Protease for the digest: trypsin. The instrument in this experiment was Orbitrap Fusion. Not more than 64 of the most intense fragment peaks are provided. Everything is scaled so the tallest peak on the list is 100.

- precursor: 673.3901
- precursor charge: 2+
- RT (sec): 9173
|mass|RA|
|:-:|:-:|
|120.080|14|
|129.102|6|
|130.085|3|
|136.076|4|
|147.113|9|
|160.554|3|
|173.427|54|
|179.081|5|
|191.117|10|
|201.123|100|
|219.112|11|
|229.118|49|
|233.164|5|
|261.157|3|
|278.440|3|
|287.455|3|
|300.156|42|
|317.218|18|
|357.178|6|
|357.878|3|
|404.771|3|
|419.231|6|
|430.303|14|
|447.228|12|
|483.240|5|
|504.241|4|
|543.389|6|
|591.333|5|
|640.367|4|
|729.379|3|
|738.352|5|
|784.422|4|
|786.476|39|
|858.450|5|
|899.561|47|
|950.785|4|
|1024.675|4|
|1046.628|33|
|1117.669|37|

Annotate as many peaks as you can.
* 147.113 = y1
* 317.218 = y3
* 430.303 = y4
* 543.389 = y5
* 786.476 = y7
* 899.561 = y8
* 1046.628 = y9
* 1117.669 = y10
* 229.118 = b2
* 300.156 = b3
* 447.228 = b4
* 129.102 = y1-H2O
* 130.085 = y1-NH3
* 201.123 = a2
* 419.231 = a4
* 191.117 = internal-AF-CO
* 219.112 = internal-AF
* 357.178 = internal-INE
* 120.080 = immonium F

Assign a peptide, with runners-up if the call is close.
* DIAFINEIIGLK 0.99